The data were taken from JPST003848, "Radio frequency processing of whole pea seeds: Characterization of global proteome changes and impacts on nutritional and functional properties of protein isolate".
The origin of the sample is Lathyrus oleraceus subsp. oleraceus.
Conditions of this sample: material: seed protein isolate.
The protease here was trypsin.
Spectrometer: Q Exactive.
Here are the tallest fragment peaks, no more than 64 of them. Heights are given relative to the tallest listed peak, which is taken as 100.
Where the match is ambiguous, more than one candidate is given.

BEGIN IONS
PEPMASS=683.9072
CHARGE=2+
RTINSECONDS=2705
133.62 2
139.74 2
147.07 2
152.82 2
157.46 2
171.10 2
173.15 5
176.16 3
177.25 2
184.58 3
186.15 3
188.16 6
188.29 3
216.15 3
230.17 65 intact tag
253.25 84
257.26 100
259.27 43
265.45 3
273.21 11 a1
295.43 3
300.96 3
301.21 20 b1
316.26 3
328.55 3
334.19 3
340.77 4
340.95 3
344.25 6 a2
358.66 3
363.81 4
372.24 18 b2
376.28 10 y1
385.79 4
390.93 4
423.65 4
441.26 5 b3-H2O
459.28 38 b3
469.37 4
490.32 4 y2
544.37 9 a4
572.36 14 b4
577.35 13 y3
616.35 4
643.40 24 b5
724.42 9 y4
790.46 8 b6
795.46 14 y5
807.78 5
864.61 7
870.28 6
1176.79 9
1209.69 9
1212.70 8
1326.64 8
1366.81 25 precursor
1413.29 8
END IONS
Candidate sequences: {"[TMT6plex]-AASIAFSNK[TMT6plex]": "99%"}
Modified residues: a TMT 6/10/11-plex tag on the N-terminus and a TMT 6/10/11-plex tag on K9
Elemental formula: C56[13C]8H105N13[15N]2O17
Monoisotopic mass: 1365.8022 Da
Error: -1.7 ppm
Explained intensity: 44%
Species: Pisum sativum
Precursor neutral mass: 1365.800 Da